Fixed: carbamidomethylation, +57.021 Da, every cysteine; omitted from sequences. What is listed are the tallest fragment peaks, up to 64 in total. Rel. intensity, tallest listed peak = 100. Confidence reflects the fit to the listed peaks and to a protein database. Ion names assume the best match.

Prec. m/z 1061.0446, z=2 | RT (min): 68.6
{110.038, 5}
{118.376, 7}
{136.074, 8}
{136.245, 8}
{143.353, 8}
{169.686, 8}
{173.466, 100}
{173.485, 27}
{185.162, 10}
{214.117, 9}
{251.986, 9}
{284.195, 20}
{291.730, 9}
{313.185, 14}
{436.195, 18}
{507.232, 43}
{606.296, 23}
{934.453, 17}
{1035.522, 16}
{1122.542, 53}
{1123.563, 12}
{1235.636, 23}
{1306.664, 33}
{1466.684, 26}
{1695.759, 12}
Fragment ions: y3 +CTR (436.20), y4 +A (507.23), y5 +V (606.30), y9 (1035.52), y10 +S (1122.54), y11 +L (1235.64), y12 +A (1306.66), y13 +C (1466.68), b3 +VIA (284.20), a2 (185.16), AAA internal (214.12)
Sequences that fit:
1. VIAAATQCALSTSQLVACTR (confidence 0.90)
Chemical formula: C87H153N27O30S2
Monoisotopic mass: 2120.0718 Da
Share of listed intensity explained: 53%
Bond coverage: 9 of 19
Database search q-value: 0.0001
Source protein: Talin-1 isoform X1 (ROHU_010429, A0A498LW71)
Observed mass: 2120.075 Da
Stretches of unproven order: V1-A3, A4-Q7, T12-L15, C18-R20

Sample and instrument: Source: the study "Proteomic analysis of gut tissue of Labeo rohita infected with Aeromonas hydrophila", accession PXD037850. organism=Labeo rohita. Conditions of this sample: material: intestine tissue; treatment: vehicle (PBS injection); time: 48 hours post infection. For digestion, trypsin was used. The mass spectrometer used was Orbitrap Fusion, with HCD as the fragmentation method.